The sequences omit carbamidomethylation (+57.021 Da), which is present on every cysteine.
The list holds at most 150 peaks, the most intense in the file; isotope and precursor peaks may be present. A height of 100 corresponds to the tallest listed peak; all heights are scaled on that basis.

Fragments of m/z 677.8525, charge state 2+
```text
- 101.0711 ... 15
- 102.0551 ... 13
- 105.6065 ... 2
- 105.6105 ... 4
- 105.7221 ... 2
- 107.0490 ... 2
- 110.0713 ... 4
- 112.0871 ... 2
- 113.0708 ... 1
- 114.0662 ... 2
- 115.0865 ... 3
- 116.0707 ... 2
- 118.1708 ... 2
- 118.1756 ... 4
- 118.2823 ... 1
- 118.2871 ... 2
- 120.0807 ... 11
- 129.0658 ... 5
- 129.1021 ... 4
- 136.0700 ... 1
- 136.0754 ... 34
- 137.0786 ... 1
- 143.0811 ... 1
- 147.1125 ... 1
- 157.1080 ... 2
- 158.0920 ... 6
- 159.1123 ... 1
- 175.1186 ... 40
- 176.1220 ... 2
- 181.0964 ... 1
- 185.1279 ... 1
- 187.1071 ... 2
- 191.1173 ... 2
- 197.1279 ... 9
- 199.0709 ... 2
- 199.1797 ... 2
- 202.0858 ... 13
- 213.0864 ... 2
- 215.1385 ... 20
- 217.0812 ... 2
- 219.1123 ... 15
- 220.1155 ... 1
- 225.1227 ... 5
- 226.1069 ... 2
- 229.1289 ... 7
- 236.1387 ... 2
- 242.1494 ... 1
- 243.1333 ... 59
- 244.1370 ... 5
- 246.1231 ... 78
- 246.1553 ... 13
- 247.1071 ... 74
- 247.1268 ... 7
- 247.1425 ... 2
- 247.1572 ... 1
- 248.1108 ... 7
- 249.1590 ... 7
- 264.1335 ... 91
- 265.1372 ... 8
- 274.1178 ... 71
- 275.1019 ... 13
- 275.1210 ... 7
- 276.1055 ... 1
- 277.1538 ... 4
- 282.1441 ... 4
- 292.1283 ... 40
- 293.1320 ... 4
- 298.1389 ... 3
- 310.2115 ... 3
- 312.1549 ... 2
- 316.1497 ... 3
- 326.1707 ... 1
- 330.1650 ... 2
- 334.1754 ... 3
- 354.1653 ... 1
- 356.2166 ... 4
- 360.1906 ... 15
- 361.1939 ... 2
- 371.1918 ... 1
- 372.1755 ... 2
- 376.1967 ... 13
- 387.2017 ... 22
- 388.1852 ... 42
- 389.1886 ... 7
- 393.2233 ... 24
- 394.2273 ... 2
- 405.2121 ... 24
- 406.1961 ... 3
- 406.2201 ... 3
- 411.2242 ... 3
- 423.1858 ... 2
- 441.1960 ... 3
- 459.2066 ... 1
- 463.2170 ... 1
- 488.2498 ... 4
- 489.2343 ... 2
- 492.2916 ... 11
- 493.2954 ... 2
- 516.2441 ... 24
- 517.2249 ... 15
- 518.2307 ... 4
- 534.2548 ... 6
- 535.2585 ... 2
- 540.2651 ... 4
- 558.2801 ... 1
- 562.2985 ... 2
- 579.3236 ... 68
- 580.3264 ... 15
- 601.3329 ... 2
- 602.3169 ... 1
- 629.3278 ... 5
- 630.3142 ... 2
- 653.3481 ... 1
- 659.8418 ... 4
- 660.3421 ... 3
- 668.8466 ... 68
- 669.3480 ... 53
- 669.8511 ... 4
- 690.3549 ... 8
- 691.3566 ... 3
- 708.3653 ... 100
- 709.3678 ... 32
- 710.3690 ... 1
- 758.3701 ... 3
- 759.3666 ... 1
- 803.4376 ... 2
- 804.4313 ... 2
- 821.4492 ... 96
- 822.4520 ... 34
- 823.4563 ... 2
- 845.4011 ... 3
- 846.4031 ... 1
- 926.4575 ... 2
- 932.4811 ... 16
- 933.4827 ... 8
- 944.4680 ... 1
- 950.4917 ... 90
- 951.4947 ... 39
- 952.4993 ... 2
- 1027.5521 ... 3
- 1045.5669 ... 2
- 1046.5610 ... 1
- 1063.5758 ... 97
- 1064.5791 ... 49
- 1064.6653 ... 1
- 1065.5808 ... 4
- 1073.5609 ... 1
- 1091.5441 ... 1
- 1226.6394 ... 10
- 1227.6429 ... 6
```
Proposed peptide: QYLEIESVFAR
Posterior probability: 99%
Competing matches: none
Modified residues: none; Molecular formula: C62H95N15O19; Monoisotopic mass: 1353.6929 Da; Mass error: -1.8 ppm; Bonds covered: 10 of 10; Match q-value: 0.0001; Protein match: Enolase (eno, A3DBQ5); Protein positions: 3-13; Organism: Acetivibrio thermocellus
Peak annotations: y(1) (175.1186), y(2) (246.1553), y(3) (393.2233), y(4) (492.2916), y(5) (579.3236), y(6) (708.3653), y(7) (821.4492), y(7)^2 (411.2242), y(8) (950.4917), y(9) (1063.5758), y(10) (1226.6394), b(2) (292.1283), b(3) (405.2121), b(4) (534.2548), y(1)-H2O (157.1080), y(1)-NH3 (158.0920), y(2)-NH3 (229.1289), y(3)-NH3 (376.1967), y(5)-NH3 (562.2985), y(6)-H2O (690.3549), y(7)-H2O (803.4376), y(8)-H2O (932.4811), y(9)-H2O (1045.5669), b(2)-H2O (274.1178), b(2)-NH3 (275.1019), b(3)-H2O (387.2017), b(3)-NH3 (388.1852), b(4)-H2O (516.2441), b(4)-NH3 (517.2249), b(5)-H2O (629.3278), b(5)-NH3 (630.3142), b(6)-H2O (758.3701), b(7)-H2O (845.4011), b(8)-H2O (944.4680), b(9)-H2O (1091.5441), a(1) (101.0711), a(2) (264.1335), parent-H2O^2 (668.8466), internal-SV-CO (159.1123), internal-SV (187.1071), internal-FA-CO (191.1173), internal-ES-H2O (199.0709), internal-LE-CO (215.1385), internal-ES (217.0812), internal-FA (219.1123), internal-LE-H2O (225.1227), internal-LE (243.1333), internal-VF (247.1425), internal-YL-CO (249.1590), internal-YL (277.1538), internal-ESV-H2O (298.1389), internal-IES-H2O (312.1549), internal-ESV (316.1497), internal-IES (330.1650), internal-SVF (334.1754), internal-EIE-H2O (354.1653), internal-LEI (356.2166), internal-EIE (372.1755), internal-YLE (406.1961), internal-EIES (459.2066), internal-ESVF (463.2170), imm. E (102.0551), imm. R-NH3 (112.0871), imm. F (120.0807), imm. Y (136.0754), imm. Y M+1 (137.0786), y(1) M+1 (176.1220), internal-FA M+1 (220.1155), internal-LE M+1 (244.1370), a(2) M+1 (265.1372), b(2)-H2O M+1 (275.1210), b(2)-NH3 M+1 (276.1055), b(2) M+1 (293.1320), b(3)-NH3 M+1 (389.1886), y(3) M+1 (394.2273), y(4) M+1 (493.2954), b(4)-NH3 M+1 (518.2307), b(4) M+1 (535.2585), y(5) M+1 (580.3264), parent-H2O^2 M+1 (669.3480), parent-H2O^2 M+2 (669.8511), y(6)-H2O M+1 (691.3566), y(6) M+1 (709.3678), y(6) M+2 (710.3690), b(6)-H2O M+1 (759.3666), y(7) M+1 (822.4520), y(7) M+2 (823.4563), b(7)-H2O M+1 (846.4031), y(8)-H2O M+1 (933.4827), y(8) M+1 (951.4947), y(8) M+2 (952.4993), y(9)-H2O M+1 (1046.5610), y(9) M+1 (1064.5791), y(9) M+2 (1065.5808), y(10) M+1 (1227.6429)

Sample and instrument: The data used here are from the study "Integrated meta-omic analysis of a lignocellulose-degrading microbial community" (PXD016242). Experimental condition: organism: SEM1b microbial consortium (Ruminiclostridium thermocellum, Coprothermobacter proteolyticus, Methanothermobacter thermautotrophicus and others); material: cells from culture; medium: spruce cellulose medium; time: 18 h. enzyme=trypsin. Tandem mass spectra were obtained on Q Exactive by means of HCD fragmentation.